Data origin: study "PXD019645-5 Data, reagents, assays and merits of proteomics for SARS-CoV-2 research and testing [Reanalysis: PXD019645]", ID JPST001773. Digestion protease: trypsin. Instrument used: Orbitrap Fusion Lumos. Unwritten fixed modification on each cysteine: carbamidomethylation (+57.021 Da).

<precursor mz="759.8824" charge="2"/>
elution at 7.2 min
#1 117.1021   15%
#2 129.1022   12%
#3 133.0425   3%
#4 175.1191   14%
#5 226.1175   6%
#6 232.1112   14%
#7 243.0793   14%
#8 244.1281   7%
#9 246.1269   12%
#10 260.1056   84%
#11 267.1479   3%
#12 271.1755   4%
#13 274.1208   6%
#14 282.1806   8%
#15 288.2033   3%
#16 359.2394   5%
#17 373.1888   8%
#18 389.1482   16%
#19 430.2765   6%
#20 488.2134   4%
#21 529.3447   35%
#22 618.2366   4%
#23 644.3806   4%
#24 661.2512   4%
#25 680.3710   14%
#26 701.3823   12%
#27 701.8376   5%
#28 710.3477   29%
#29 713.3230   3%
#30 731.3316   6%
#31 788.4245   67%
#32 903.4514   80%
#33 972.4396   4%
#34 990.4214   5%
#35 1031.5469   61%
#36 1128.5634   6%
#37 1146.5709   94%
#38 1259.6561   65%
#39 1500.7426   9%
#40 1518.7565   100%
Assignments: imm(C(cam)) = 133.0425, y1 = 175.1191, a2 = 232.1112, internal DK = 244.1281, internal CI-CO = 246.1269, b2 = 260.1056, y2-NH3 = 271.1755, internal CI = 274.1208, y2 = 288.2033, y3 = 359.2394, b3 = 373.1888, internal CID = 389.1482, y4 = 430.2765, b4 = 488.2134, y5 = 529.3447, y13-NH3^2 = 701.8376, y13^2 = 710.3477, b6-H2O = 713.3230, b6 = 731.3316, y8 = 788.4245, y9 = 903.4514, b9 = 990.4214, y10 = 1031.5469, y11-H2O = 1128.5634, y11 = 1146.5709, y12 = 1259.6561, parent = 1518.7565
Best hit: VCIDKDSGDVAALR [very high, 99%]
Modified residues: only the fixed ones | Matched intensity: 87% | Bonds covered: 11 of 13 | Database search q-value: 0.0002 | Neutral mass: 1517.750 Da